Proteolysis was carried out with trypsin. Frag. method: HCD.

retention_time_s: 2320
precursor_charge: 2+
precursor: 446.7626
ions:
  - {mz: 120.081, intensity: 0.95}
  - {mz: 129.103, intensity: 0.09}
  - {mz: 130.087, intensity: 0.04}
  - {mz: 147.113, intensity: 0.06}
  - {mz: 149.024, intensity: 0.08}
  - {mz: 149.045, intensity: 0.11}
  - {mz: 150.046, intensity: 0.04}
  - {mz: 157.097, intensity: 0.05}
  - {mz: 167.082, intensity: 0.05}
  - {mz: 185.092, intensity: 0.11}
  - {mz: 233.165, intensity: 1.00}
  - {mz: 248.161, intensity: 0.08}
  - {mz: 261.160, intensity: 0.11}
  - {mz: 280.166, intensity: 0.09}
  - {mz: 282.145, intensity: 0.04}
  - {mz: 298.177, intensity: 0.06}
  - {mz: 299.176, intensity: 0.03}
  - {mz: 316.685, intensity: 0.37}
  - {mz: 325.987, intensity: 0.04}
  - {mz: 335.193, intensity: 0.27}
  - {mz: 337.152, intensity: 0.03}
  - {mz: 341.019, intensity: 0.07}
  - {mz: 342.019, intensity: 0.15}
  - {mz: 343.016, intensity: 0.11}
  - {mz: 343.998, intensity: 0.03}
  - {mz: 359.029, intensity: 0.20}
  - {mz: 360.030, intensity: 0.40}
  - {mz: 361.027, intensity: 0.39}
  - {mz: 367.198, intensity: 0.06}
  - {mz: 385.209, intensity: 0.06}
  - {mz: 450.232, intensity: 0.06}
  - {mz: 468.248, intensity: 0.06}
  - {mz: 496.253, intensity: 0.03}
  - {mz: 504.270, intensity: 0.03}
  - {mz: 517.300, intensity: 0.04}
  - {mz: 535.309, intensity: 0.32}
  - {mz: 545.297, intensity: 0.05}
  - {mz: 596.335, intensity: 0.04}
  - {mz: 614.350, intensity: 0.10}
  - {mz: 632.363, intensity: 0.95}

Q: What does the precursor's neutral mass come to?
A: Applying (m/z − 1.00728) × 2 yields 891.511 Da.

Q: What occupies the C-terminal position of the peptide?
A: K, that is, lysine.

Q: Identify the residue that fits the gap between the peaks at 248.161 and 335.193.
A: The interval measures 87.032 and matches serine (S), residue mass 87.032.

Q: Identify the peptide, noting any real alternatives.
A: FLPSISTK
How sure: 99%

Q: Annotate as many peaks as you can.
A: imm(F) = 120.081, y1-H2O = 129.103, y1-NH3 = 130.087, y1 = 147.113, internal PS-CO = 157.097, internal PS-H2O = 167.082, internal PS = 185.092, a2 = 233.165, y2 = 248.161, b2 = 261.160, internal LPS-H2O = 280.166, internal LPS = 298.177, y6^2 = 316.685, y3 = 335.193, internal PSIS = 385.209, y5-H2O = 517.300, y5 = 535.309, y6-H2O = 614.350, y6 = 632.363